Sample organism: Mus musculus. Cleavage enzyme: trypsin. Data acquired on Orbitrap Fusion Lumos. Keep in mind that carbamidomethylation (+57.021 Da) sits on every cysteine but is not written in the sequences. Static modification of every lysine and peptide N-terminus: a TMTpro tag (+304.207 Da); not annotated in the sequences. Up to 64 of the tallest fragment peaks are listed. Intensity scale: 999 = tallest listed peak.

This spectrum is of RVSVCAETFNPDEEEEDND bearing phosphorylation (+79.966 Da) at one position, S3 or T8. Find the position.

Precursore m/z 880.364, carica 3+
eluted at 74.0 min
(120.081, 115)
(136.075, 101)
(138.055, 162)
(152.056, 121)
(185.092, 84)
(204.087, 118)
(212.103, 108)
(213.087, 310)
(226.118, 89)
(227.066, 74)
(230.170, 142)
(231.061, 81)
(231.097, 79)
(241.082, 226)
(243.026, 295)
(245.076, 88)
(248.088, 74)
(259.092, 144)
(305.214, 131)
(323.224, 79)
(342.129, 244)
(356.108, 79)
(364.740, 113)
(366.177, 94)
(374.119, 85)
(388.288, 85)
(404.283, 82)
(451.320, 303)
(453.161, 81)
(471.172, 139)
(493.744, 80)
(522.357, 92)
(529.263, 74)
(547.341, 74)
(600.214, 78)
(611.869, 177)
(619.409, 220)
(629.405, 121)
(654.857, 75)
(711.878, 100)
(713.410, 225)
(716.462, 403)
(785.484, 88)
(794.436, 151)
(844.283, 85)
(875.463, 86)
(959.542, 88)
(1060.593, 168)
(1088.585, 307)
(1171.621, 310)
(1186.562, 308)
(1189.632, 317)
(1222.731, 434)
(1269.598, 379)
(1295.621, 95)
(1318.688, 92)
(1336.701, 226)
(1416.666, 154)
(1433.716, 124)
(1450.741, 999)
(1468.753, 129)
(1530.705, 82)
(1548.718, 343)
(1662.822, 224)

Localization to S3 is in line with b5^2+ at 493.744, b6^2+ at 529.263 and b7 at 1186.562; localization to T8 is not. Site: S3. Peptide: RVS[Phospho]VCAETFNPDEEEEDND.

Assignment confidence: very strong
Fragment ions: immonium F 120.08, y2-NH3 231.06, y2 248.09, whole tag 305.21, PDE internal 342.13, DEE-H2O internal 356.11, b4-H3PO4^2+ 364.74, DEE internal 374.12, PDEE internal 471.17, b5^2+ 493.74, b6^2+ 529.26, PDEEE internal 600.21, b3-H3PO4 629.41, b6-H3PO4 959.54, b7-H3PO4 1088.59, b7 1186.56, b8-H3PO4 1189.63, b8-H2O 1269.60, b9-H3PO4 1336.70, b9-H2O 1416.67, b10-H3PO4 1450.74, b10-H2O 1530.71, b10 1548.72, b12-H3PO4 1662.82